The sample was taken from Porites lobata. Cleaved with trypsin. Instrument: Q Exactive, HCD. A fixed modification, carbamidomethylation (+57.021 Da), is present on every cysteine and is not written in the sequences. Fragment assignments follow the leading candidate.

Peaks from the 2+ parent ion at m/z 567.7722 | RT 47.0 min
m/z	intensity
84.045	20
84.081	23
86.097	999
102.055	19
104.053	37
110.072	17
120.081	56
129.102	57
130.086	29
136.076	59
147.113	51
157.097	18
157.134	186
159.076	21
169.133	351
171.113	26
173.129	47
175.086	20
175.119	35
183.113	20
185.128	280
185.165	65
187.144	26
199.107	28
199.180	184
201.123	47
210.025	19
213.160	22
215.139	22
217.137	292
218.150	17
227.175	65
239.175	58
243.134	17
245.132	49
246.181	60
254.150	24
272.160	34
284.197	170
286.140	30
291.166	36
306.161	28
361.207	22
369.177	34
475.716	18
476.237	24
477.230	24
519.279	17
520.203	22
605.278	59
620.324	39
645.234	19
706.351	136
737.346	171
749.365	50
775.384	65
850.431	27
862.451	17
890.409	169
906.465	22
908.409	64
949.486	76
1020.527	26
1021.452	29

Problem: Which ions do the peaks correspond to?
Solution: 147.113 (y1), 246.181 (y2), 361.207 (y3), 476.237 (y4), 605.278 (y5), 775.384 (y7), 890.409 (y8), 1021.452 (y9), 245.132 (b2), 129.102 (y1-H2O), 130.086 (y1-NH3), 217.137 (a2), 286.140 (int. DGI), 84.045 (immonium E-H2O), 84.081 (immonium K-NH3), 86.097 (immonium L/I), 102.055 (immonium E), 104.053 (immonium M)

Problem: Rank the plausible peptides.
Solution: LMDGIEDDVK
Probability correct: 99%

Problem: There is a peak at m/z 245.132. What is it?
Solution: Ion: b2. m/z: 245.132. Corresponds to the first 2 residues (LM), charge 1+.